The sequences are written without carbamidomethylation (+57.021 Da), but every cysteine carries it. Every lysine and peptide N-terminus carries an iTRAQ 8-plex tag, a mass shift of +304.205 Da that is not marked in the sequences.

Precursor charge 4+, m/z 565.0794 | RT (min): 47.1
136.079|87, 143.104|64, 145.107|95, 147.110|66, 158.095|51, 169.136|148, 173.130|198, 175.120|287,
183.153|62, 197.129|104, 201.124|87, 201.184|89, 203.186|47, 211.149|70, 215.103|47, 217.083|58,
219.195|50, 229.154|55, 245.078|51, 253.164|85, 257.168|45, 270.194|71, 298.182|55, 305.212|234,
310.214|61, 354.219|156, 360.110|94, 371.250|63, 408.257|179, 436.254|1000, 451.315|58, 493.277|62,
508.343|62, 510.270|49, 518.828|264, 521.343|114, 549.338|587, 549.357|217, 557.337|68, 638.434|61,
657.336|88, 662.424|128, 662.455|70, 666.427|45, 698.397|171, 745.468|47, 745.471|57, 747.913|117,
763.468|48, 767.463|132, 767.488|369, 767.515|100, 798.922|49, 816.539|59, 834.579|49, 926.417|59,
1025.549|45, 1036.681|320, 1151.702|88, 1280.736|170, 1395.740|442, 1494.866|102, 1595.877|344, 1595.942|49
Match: MLLTVDEDLRPLSVPVR (near certain)
Elemental formula: C93[13C]7H173N26[15N]O29S
Monoisotopic mass: 2256.2818 Da
Precursor mass error: +2.9 ppm
Matched intensity: 69%
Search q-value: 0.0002
From protein: 26S proteasome non-ATPase regulatory subunit 2 homolog (Ahy_A03g015199, A0A445E060)
Position in protein: 809-825
Precursor neutral mass: 2256.288 Da
Fragment matches: 175.120 y1, 557.337 y5, 767.488 y7, 1036.681 y9, 518.828 y9^2, 1151.702 y10, 1280.736 y11, 1395.740 y12, 698.397 y12^2, 747.913 y13^2, 1595.877 y14, 436.254 b1, 549.338 b2, 662.424 b3, 763.468 b4, 158.095 y1-NH3, 354.219 y3-NH3, 745.468 b4-H2O, 408.257 a1, 521.343 a2, 173.130 internal TV-CO, 197.129 internal VP, 201.124 internal TV, 215.103 internal VD, 217.083 internal DE-CO, 245.078 internal DE, 270.194 internal LR, 305.212 cleaved tag

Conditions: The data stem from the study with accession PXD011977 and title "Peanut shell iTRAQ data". The biological material was derived from Arachis hypogaea. Proteolysis was carried out with trypsin. The mass spectrometer was TripleTOF 5600.